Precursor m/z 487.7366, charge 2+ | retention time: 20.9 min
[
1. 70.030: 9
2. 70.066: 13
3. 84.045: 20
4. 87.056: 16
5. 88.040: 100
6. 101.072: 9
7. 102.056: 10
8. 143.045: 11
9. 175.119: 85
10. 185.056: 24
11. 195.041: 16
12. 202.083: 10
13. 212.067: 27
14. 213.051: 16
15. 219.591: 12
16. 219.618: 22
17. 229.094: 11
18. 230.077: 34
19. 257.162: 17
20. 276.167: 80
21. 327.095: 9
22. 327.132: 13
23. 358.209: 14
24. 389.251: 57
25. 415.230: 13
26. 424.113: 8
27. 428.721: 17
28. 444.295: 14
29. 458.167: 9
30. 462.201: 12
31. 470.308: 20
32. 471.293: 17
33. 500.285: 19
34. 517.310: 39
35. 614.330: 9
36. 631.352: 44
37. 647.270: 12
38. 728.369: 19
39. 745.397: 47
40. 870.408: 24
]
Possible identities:
  DNNNQLTR	99%
Formula: C37H63N15O16
Calculated mass: 973.4577 Da
Error: +0.9 ppm
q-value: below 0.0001
Measured neutral mass: 973.459 Da
Explained peaks: 84.045 = imm Q-NH3, 87.056 = imm N, 88.040 = a1, 101.072 = imm Q, 175.119 = y1, 202.083 = a2, 212.067 = b2-H2O, 213.051 = b2-NH3, 229.094 = internal NN, 230.077 = b2, 276.167 = y2, 327.095 = b3-NH3, 389.251 = y3, 458.167 = b4, 500.285 = y4-NH3, 517.310 = y4, 614.330 = y5-NH3, 631.352 = y5, 728.369 = y6-NH3, 745.397 = y6

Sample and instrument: Taxonomy: Drosophila melanogaster. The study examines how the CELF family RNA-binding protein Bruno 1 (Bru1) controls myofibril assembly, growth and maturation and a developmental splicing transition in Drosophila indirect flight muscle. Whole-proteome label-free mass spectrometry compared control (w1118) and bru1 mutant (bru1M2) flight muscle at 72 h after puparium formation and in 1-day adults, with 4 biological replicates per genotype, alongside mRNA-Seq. Conditions of this sample: material: flight muscle. enzyme=trypsin. Run on Q Exactive HF, fragmented with HCD.